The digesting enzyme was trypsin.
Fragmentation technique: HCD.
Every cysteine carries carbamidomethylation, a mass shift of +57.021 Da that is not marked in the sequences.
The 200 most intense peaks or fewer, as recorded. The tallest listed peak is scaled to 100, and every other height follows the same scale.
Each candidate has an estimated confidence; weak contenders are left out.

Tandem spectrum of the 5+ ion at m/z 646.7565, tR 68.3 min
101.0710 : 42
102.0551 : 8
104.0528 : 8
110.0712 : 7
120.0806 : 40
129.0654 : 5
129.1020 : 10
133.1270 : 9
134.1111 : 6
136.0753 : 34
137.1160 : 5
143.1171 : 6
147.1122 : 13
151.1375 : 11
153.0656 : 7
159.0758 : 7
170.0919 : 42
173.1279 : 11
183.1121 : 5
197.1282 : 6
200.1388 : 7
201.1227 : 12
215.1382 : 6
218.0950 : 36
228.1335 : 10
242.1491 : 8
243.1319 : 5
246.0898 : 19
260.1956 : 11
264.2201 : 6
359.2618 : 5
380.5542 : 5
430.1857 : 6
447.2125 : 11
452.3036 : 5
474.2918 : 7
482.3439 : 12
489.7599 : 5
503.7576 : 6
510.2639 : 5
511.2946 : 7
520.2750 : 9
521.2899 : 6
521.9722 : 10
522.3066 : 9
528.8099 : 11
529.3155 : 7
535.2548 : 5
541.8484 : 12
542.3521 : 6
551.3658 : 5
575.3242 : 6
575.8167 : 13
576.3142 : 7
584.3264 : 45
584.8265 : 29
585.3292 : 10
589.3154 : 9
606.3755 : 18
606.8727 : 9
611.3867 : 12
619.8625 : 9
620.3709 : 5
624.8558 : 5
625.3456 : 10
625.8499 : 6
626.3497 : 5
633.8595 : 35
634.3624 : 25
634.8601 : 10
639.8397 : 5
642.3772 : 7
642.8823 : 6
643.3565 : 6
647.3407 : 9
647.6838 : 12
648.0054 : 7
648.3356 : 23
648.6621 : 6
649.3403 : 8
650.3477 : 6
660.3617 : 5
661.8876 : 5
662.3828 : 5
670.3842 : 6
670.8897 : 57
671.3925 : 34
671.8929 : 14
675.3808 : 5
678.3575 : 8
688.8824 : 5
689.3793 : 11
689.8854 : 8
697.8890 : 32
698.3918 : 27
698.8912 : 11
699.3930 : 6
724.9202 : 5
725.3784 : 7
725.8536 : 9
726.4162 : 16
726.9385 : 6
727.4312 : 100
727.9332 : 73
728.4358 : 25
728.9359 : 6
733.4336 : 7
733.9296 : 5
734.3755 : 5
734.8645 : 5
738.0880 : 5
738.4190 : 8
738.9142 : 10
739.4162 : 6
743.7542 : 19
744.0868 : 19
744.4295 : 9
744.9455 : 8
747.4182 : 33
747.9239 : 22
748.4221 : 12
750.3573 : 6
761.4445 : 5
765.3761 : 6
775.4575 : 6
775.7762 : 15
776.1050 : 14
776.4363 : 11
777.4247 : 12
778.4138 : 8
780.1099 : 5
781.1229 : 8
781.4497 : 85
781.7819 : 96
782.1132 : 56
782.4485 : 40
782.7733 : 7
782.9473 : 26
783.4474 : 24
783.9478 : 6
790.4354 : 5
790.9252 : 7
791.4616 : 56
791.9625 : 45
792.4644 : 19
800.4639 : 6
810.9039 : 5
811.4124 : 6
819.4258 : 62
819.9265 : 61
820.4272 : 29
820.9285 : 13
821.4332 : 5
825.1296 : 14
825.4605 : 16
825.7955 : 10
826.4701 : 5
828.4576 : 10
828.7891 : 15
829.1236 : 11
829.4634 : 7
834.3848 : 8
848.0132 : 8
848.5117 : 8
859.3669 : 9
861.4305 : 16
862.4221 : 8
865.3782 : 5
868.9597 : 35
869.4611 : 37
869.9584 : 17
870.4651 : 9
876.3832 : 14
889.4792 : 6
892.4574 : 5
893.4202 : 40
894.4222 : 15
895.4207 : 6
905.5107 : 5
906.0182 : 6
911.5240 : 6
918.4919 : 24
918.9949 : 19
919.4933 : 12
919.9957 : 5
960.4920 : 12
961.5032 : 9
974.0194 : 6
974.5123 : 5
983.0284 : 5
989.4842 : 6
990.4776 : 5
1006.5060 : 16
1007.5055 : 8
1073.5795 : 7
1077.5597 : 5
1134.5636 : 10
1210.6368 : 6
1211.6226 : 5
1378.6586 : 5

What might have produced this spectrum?
1) LRVLEDGKQQVQVVGLQEHLVNSADDVIK (secure, 99%)

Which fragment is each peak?
101.0710 [immonium Q], 102.0551 [immonium E], 110.0712 [immonium H], 129.1020 [y1-H2O], 147.1122 [y1], 260.1956 [y2], 359.2618 [y3], 474.2918 [y4], 482.3439 [b4], 511.2946 [b9-H2O++], 575.3242 [b10-H2O++], 575.8167 [b10-NH3++], 576.3142 [b10-NH3++ isotope], 584.3264 [b10++], 584.8265 [b10++ isotope], 585.3292 [b10++ 2nd isotope], 589.3154 [y5], 611.3867 [b5], 624.8558 [b11-H2O++], 625.3456 [b11-NH3++], 625.8499 [b11-NH3++ isotope], 626.3497 [b11-NH3++ 2nd isotope], 633.8595 [b11++], 634.3624 [b11++ isotope], 634.8601 [b11++ 2nd isotope], 688.8824 [b12-H2O++], 689.3793 [b12-NH3++], 689.8854 [b12-NH3++ isotope], 697.8890 [b12++], 698.3918 [b12++ isotope], 698.8912 [b12++ 2nd isotope], 699.3930 [b12++ 3rd isotope], 725.8536 [y13-NH3++], 726.4162 [b6], 734.3755 [y13++], 738.4190 [b13-H2O++], 738.9142 [b13-NH3++], 739.4162 [b13-NH3++ isotope], 747.4182 [b13++], 747.9239 [b13++ isotope], 748.4221 [b13++ 2nd isotope], 810.9039 [y15-NH3++], 811.4124 [y15-NH3++ isotope], 819.4258 [y15++], 819.9265 [y15++ isotope], 820.4272 [y15++ 2nd isotope], 820.9285 [y15++ 3rd isotope], 828.4576 [b22+++], 828.7891 [b22+++ isotope], 829.1236 [b22+++ 2nd isotope], 829.4634 [b22+++ 3rd isotope], 861.4305 [y8], 868.9597 [y16++], 869.4611 [y16++ isotope], 869.9584 [y16++ 2nd isotope], 870.4651 [y16++ 3rd isotope], 911.5240 [b8], 918.4919 [y17++], 918.9949 [y17++ isotope], 919.4933 [y17++ 2nd isotope], 919.9957 [y17++ 3rd isotope], 960.4920 [y9], 961.5032 [y9 isotope], 974.0194 [y18-NH3++], 974.5123 [y18-NH3++ isotope], 1073.5795 [y10], 1210.6368 [y11]